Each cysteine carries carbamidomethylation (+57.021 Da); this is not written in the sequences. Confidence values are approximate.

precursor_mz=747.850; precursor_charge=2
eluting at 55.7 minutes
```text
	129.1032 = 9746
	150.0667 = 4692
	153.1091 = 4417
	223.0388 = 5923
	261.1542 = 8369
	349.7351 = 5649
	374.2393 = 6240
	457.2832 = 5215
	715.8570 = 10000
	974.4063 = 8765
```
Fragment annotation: 261.1542 [y3]; 374.2393 [y4]; 129.1032 [y1-H2O]
Assignment: KGEADQVM(ox)DMLGGK
Conf.: weak, 40%
Other candidates: KGEADQVMDM(ox)LGGK, very weak, 15%; something unlisted, weak, 45%
Observed mass: 1493.685 Da

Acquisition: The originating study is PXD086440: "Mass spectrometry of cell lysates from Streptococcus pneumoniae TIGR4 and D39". Organisms in this study: Streptococcus pneumoniae TIGR4 and Streptococcus pneumoniae D39. Sample details: strain: D39; genotype: wild type; material: cell lysate; extract: size-exclusion fractions 4-5, >10 kDa, SDS-PAGE band. Protease for the digest: trypsin. Run on Q Exactive HF.